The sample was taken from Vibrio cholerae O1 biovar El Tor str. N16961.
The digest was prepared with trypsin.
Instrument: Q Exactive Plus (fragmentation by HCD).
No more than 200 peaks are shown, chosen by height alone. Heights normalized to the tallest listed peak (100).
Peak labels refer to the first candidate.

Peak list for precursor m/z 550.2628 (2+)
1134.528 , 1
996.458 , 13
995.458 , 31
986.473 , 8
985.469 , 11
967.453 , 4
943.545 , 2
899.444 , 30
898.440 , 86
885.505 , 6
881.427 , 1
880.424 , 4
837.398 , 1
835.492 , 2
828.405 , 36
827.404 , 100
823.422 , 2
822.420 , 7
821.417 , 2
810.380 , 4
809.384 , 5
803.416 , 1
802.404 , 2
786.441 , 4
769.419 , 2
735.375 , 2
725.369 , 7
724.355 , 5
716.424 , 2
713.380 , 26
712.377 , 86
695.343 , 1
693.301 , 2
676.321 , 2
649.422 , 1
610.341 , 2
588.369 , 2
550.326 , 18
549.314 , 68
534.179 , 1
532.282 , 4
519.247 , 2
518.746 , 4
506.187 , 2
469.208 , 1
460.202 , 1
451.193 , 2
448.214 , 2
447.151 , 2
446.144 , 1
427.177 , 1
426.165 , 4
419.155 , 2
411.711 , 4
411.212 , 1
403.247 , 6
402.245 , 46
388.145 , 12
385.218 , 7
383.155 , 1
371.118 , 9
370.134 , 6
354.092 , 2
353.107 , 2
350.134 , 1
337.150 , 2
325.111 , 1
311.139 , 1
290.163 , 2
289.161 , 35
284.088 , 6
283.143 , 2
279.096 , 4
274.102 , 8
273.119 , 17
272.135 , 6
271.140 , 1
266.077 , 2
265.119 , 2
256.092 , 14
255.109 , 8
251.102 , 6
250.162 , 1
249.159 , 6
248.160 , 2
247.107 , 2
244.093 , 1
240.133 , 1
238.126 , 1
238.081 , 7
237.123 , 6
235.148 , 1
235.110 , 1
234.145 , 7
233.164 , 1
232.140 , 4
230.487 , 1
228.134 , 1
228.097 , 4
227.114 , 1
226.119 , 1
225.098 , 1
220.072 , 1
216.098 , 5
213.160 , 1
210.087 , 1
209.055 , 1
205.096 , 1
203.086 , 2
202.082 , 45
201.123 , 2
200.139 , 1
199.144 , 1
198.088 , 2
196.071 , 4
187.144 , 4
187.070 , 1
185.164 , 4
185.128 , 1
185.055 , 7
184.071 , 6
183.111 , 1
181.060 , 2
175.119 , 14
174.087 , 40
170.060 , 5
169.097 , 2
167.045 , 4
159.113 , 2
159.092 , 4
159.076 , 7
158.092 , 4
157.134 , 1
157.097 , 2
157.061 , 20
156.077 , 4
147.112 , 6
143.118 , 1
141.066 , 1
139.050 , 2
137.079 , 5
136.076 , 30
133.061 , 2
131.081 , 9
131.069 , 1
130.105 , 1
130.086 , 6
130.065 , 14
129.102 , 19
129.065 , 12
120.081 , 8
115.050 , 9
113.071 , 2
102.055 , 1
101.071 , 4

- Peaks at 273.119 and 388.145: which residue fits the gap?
  The two peaks differ by 115.026; this matches aspartate (D), residue mass 115.027.

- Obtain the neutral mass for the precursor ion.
  The value is 1098.511 Da, the product of (m/z − 1.00728) and 2.

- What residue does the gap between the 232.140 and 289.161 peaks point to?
  Measured gap 57.021 versus residue mass 57.021: a match to glycine (G).

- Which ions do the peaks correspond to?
  y1 +R: 175.119
y2 +G: 232.140
y3 +G: 289.161
y4 +L: 402.245
y6 +YF: 712.377
y7 +D: 827.404
y8 +A: 898.440
y9 +S: 985.469
b2 +NS: 202.082
b3 +A: 273.119
b4 +D: 388.145
y1-NH3: 158.092
y3-NH3: 272.135
y4-NH3: 385.218
y5-NH3: 532.282
y8-H2O: 880.424
y9-H2O: 967.453
b2-H2O: 184.071
b2-NH3: 185.055
b3-H2O: 255.109
b3-NH3: 256.092
b4-H2O: 370.134
b4-NH3: 371.118
b5-NH3: 534.179
a2: 174.087
GG internal: 115.050
SA-CO internal: 131.081
SA-H2O internal: 141.066
SA internal: 159.076
AD internal: 187.070
LGG internal: 228.134
DY-CO internal: 251.102
SAD internal: 274.102
DY internal: 279.096
YF-CO internal: 283.143
YF internal: 311.139
ADY internal: 350.134
DYF internal: 426.165
immonium F: 120.081
immonium Y: 136.076
immonium Y iso1: 137.079
b2 iso1: 203.086
y3 iso1: 290.163
y4 iso1: 403.247
y6 iso1: 713.380
y7 iso1: 828.405
y8-H2O iso1: 881.427
y8 iso1: 899.444
y9 iso1: 986.473

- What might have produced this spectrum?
  NSADYFLGGR
Assignment confidence: 99%

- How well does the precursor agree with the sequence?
  Since the calculated m/z is 550.2620, the error works out to +1.5 ppm.